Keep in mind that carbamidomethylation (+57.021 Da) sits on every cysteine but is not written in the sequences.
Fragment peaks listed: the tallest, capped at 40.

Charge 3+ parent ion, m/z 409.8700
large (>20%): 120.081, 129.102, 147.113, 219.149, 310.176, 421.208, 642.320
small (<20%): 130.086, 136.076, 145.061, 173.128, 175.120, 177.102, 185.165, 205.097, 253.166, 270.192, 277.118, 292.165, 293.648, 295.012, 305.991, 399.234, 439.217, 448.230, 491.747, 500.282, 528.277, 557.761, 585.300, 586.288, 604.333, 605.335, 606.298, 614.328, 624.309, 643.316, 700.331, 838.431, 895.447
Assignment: LREEGGFEYK
Confidence: near certain, 99%
Mods: none; Molecular formula: C55H82N14O18; Theoretical neutral mass: 1226.5932 Da; Precursor mass error: -4.1 ppm; Residues the ladder does not order: none
Annotated peaks:
Imm-F: 120.081
y1-H2O: 129.102
y1-NH3: 130.086
Imm-Y: 136.076
y1: 147.113
internal GF-CO: 177.102
internal GF: 205.097
b2-NH3: 253.166
b2: 270.192
internal FE: 277.118
y2-H2O: 292.165
y4++: 293.648
y2: 310.176
b3: 399.234
y3-H2O: 421.208
y3: 439.217
a4: 500.282
b4: 528.277
y9++: 557.761
b5: 585.300
y4: 586.288
a6: 614.328
b6-H2O: 624.309
b6: 642.320
y5: 643.316
y6: 700.331

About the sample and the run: Sample from Homo sapiens. Fragmented using HCD.